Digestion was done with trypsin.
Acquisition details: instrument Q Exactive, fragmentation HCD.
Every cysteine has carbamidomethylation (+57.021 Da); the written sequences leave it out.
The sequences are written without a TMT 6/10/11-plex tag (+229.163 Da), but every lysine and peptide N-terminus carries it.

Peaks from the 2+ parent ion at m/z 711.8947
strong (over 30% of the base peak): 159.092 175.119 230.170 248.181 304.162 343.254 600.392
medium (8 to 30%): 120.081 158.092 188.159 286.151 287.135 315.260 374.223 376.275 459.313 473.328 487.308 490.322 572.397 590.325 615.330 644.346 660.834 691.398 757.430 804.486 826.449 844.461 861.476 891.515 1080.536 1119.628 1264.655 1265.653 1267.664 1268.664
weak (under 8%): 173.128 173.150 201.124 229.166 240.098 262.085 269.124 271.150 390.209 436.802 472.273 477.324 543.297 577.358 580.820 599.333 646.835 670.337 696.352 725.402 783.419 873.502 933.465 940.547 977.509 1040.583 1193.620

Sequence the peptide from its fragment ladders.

Precursor record: m/z 711.8947 | charge 2+ | neutral mass 1421.775 Da.

y-ion ladder, read starting at the C-terminus, from H2O plus a proton (19.018):
y1 175.119: +156.101 = R
y2 304.162: +129.043 = E
y 933.465: +629.303 = a gap that this step does not resolve
y 1080.536: +147.071 = F
Mass difference, last y ion to MH+: 342.25 = L/I with the terminal +229.16

From the N-terminus, the b series, with one proton (1.007) as its origin:
b1 343.254: +342.247 = L/I with the terminal +229.16
b2 490.322: +147.068 = F
b3 577.358: +87.036 = S
b4 691.398: +114.040 = N
b5 804.486: +113.088 = L/I
b6 891.515: +87.029 = S
b8 1119.628: +228.113 = possibly D + L/I, or E + V, or M + P (order not shown)
Between the last b ion and the whole peptide (MH+ - H2O): 285.14 = possibly E + R, or V + W (order not shown)

Partial sequence: LFSNLS<228.113>ER. L is written for L/I.

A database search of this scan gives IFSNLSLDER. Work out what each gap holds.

228.113 = LD (calculated 228.111)
Its calculated mass is 1421.772 Da, and the precursor gives 1421.775.

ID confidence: 99%
Ion assignments:
- 120.081: F immonium
- 158.092: y1-17
- 175.119: y1
- 230.170: cleaved tag
- 286.151: y2-18
- 287.135: y2-17
- 304.162: y2
- 315.260: a1
- 343.254: b1
- 490.322: b2
- 577.358: b3
- 691.398: b4
- 804.486: b5
- 873.502: b6-18
- 891.515: b6
- 933.465: y8
- 1080.536: y9
- 1119.628: b8